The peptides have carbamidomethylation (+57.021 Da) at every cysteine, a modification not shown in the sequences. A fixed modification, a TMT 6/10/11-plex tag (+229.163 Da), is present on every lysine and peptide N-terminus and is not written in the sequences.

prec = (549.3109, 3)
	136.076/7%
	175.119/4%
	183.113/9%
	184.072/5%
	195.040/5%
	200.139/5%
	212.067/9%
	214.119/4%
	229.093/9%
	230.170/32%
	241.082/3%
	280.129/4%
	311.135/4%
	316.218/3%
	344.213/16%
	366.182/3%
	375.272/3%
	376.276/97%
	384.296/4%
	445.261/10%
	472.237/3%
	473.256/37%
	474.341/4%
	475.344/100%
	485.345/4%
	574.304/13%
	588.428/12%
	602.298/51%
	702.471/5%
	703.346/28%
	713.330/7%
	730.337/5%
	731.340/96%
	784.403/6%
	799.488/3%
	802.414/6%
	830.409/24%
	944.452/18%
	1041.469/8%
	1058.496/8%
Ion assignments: int(VN) = 214.119 | int(NN) = 229.093 | cleaved tag = 230.170 | a1 = 316.218 | b1 = 344.213 | y1 = 376.276 | a2 = 445.261 | b2 = 473.256 | y2 = 475.344 | a3 = 574.304 | y3 = 588.428 | b3 = 602.298 | y4 = 702.471 | a4 = 703.346 | b4-18 = 713.330 | b4 = 731.340 | y5-17 = 799.488 | a5 = 802.414 | b5 = 830.409 | b6 = 944.452 | b7-17 = 1041.469 | b7 = 1058.496
Candidate peptides: {"NEEEVNNLVK": "99%"}
Elemental formula: C65[13C]8H122N16[15N]2O24
Calculated mass: 1644.9088 Da
Mass error: +1.2 ppm
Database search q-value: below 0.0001
From protein: Peroxisomal trans-2-enoyl-CoA reductase (PECR, Q9BY49)
Location: 83-92
Order taken from the database: none

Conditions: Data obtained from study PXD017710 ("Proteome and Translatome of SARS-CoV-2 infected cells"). Source species: Homo sapiens. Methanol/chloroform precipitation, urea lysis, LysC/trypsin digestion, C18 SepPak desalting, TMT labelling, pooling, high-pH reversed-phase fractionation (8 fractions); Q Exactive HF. Sample conditions: run type: fraction series; material: cells; fraction: 2. Proteins were digested with trypsin. Measured on Q Exactive HF (HCD).